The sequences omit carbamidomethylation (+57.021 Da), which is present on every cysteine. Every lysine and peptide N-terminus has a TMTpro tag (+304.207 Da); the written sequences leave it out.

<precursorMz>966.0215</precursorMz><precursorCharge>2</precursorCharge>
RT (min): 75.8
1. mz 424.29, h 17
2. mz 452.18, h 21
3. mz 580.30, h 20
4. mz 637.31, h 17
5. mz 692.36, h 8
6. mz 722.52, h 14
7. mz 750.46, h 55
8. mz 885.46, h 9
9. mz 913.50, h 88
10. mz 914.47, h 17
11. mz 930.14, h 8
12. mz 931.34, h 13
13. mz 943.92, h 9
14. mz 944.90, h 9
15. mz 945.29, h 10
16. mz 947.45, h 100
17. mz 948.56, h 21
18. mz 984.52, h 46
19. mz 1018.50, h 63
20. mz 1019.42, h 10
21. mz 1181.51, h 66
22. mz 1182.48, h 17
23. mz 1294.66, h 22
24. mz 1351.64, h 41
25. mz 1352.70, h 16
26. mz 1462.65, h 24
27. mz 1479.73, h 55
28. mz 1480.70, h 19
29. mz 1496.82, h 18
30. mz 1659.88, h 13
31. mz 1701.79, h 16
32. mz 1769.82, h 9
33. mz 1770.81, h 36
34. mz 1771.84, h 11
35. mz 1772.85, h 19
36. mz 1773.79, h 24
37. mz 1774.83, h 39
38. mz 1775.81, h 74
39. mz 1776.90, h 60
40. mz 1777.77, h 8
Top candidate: FQGLYAPSAGTVYPR 99%
Mods: only the fixed ones | Calculated monoisotopic mass: 1930.0273 Da | Explained intensity: 70% | Bond coverage: 9 of 14 | Measured neutral mass: 1930.028 Da
Annotated peaks:
947.45 y9
913.50 b5
1181.51 y11
1018.50 y10
1479.73 y14
750.46 b4
984.52 b6
1351.64 y13
1462.65 y14-NH3
1294.66 y12
948.56 y9 M+1
452.18 b1
580.30 b2
1480.70 y14 M+1
1496.82 b12
424.29 a1
914.47 b5 M+1
1182.48 y11 M+1
637.31 b3
1352.70 y13 M+1
722.52 a4
1659.88 b13
1019.42 y10 M+1
885.46 a5
692.36 y6

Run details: The sample was taken from Streptomyces formicae. Conditions of this sample: material: whole-cell biomass; medium: SFM agar; time: 5 days growth. Cleavage enzyme: trypsin. The measurements used Orbitrap Eclipse as the mass spectrometer and CID for fragmentation. Fragment m/z values are accurate only to about 0.5.